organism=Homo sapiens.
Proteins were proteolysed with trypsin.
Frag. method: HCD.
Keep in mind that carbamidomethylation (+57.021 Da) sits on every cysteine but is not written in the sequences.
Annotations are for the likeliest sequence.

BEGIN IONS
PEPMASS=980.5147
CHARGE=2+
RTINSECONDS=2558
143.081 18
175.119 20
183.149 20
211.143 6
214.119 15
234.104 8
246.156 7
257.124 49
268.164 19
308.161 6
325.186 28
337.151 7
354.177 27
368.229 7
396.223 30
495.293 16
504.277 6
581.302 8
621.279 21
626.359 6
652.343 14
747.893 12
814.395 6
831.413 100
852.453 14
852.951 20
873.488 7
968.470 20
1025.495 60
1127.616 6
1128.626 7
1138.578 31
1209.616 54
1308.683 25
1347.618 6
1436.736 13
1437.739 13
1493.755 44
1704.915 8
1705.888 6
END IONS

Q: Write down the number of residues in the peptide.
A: Residue count: 20.

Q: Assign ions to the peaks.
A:
143.081: b(1)
175.119: y(1)
183.149: internal-PL-CO
211.143: internal-PL
246.156: y(2)
257.124: b(2)
268.164: internal-PLG
325.186: internal-NPL
337.151: b(3)-NH3
354.177: b(3)
396.223: internal-PLGGA
495.293: internal-PLGGAV
581.302: b(6)
621.279: y(6)
652.343: b(7)
814.395: y(8)-NH3
831.413: y(8)
852.453: y(18) 2+
852.951: y(18) 2+ isotope
968.470: y(9)
1025.495: y(10)
1138.578: y(11)
1209.616: y(12)
1308.683: y(13)
1436.736: y(15)
1437.739: y(15) isotope
1493.755: y(16)

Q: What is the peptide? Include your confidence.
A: (carb)-VNPLGGAVALGHPLGCTGAR
Probability correct: 0.99
Runners-up: none found

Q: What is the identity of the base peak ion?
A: It is y(8) at m/z 831.413: the last 8 residues (PLGCTGAR), charge 1+.

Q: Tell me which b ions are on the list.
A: b1, b2, b3, b6 and b7.

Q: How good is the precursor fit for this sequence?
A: +2.0 ppm, based on a calculated m/z of 980.5127.

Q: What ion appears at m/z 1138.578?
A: The peak at m/z 1138.578 is y(11): the last 11 residues (LGHPLGCTGAR), charge 1+.